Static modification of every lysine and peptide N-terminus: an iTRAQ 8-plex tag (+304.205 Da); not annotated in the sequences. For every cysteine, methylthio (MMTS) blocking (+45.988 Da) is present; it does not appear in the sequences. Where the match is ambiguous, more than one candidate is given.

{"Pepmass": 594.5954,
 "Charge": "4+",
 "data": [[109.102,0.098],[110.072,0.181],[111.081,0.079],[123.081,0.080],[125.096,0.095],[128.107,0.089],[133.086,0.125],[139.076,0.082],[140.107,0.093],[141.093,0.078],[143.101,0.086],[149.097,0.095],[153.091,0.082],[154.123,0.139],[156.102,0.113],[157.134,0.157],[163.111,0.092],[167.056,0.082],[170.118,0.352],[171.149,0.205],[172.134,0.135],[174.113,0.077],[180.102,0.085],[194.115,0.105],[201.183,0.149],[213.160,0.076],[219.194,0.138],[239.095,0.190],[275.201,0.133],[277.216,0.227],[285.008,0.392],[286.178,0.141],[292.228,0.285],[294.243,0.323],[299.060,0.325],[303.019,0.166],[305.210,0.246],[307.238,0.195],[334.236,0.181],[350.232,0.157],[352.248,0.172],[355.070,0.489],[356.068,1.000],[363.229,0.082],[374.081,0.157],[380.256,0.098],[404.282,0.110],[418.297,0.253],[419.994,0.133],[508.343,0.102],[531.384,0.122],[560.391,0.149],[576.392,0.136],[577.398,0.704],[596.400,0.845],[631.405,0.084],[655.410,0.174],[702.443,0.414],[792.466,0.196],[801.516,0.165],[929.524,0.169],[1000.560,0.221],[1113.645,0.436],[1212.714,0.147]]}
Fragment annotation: Imm-H = 110.072, whole tag = 305.210, b1 = 418.297, y2 = 508.343, b2 = 531.384, y3 = 655.410, b4 = 702.443, y4 = 792.466, b5 = 801.516, y5 = 929.524, y6 = 1000.560, y7 = 1113.645, y8 = 1212.714
Best candidate: LLGNVLVCVLAHHFGK picked at isotope +1 - 99%
Modifications: only the fixed ones
Formula: C95[13C]14H180N28[15N]2O24S2
Matched intensity: 22%
Protein: Hemoglobin subunit beta (HBB, P68871)
Protein positions: 106-121
Species: Homo sapiens
Order not fixed by the main ion series: G3-N4, L6-C8, G15-K16

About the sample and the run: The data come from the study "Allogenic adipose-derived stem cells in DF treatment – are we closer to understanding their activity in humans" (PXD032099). The sample material stems from Homo sapiens. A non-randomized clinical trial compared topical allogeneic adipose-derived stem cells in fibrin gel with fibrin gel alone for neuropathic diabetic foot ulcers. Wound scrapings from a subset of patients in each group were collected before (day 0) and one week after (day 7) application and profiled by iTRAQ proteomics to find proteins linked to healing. Sample details: material: wound scraping; clinical group: neuropathic diabetic foot ulcer. Proteolytic enzyme: trypsin. Run on Q Exactive. Charge deconvolution was applied to those fragments whose charge was readable.